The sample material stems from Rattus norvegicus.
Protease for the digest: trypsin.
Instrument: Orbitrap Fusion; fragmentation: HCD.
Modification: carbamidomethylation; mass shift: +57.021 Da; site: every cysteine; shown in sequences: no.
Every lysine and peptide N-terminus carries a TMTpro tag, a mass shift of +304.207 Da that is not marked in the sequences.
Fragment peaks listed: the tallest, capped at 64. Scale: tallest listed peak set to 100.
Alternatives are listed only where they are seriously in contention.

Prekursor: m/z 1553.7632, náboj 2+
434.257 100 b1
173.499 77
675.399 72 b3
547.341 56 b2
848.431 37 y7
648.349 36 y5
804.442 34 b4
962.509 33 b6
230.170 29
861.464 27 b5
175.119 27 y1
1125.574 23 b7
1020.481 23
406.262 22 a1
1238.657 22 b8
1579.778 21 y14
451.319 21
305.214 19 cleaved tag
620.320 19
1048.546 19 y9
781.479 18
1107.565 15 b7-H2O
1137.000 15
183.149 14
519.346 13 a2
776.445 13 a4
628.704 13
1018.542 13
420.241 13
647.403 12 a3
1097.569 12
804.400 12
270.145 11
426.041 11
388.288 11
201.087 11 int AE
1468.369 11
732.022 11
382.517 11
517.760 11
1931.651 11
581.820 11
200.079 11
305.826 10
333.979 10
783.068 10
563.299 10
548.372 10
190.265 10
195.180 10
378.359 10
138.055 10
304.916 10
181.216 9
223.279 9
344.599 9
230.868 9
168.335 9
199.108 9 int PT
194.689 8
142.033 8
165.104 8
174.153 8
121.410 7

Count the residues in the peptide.
25 residues in total.

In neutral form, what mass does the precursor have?
3105.512 Da; that is (m/z − 1.00728) times 2.

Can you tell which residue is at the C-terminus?
Arginine [R].

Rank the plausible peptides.
ELQEGTYIMSAGPTFETVAESCLLR (confidence 90%)

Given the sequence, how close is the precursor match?
Calculated m/z 1553.7734 implies an error of -6.6 ppm.

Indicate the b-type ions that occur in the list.
b1, b2, b3, b4, b5, b6, b7 and b8.

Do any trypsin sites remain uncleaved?
It has none.